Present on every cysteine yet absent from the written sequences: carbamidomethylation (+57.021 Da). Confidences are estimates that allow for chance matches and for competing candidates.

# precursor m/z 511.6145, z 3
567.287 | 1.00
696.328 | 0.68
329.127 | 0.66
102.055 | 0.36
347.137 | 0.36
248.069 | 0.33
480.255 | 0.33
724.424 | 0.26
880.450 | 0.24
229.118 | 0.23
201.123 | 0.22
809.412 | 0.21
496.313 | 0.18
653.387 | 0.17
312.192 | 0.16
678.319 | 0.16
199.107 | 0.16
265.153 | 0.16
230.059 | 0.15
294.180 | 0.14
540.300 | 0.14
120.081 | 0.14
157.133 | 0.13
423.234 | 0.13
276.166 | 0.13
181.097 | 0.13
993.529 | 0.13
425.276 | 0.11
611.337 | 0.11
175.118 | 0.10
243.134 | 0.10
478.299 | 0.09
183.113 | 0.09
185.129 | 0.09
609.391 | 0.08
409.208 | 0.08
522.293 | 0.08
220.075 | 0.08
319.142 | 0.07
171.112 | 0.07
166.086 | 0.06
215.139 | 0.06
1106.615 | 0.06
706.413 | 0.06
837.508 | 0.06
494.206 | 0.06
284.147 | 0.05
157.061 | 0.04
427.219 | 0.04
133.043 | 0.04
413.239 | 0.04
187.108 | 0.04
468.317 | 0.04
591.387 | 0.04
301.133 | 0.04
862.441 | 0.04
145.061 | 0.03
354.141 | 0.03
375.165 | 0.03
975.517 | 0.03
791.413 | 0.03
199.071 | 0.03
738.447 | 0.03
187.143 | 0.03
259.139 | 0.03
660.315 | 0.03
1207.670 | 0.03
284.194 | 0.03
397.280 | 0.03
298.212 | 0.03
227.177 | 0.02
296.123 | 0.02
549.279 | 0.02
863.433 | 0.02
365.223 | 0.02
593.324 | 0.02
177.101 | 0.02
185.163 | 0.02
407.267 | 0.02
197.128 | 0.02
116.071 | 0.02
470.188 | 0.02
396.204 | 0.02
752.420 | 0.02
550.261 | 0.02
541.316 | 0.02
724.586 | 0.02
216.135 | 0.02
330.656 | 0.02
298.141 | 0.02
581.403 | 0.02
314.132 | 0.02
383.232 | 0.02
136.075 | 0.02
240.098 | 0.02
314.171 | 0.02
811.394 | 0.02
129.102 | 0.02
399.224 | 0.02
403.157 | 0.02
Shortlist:
1. LDPTILALESGFTR (99%)
PTMs: none
Elemental formula: C69H113N17O22
Intensity explained: 68%
Backbone bonds with an ion: 12 of 13
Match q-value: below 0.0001
Measured neutral mass: 1531.822 Da
Peak annotations:
102.055 E immonium
120.081 F immonium
145.061 SG internal
157.133 LA-CO internal
171.112 PT-CO internal
175.118 y1
181.097 PT-H2O internal
185.129 LA internal
187.143 TI-CO internal
197.128 TI-H2O internal
199.107 PT internal
201.123 a2
215.139 TI internal
227.177 IL internal
229.118 b2
243.134 LE internal
259.139 y2-NH3
276.166 y2
284.147 y5^2+
294.180 PTI-H2O internal
296.123 DPT-H2O internal
298.212 ILA internal
312.192 PTI internal
314.132 DPT internal
314.171 ALE internal
396.204 y7-H2O^2+
399.224 a4
409.208 b4-H2O
423.234 y3
425.276 PTIL internal
427.219 b4
480.255 y4
496.313 PTILA internal
522.293 b5-H2O
540.300 b5
549.279 y5-H2O
550.261 y5-NH3
567.287 y5
609.391 PTILAL internal
653.387 b6
678.319 y6-H2O
696.328 y6
706.413 b7-H2O
724.424 b7
809.412 y7
837.508 b8
862.441 y8-H2O
880.450 y8
975.517 y9-H2O
993.529 y9
1106.615 y10
1207.670 y11

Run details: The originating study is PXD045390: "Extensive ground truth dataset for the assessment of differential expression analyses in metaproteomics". Digestion was done with trypsin. Note that the data were acquired on Orbitrap Exploris 480 with HCD fragmentation.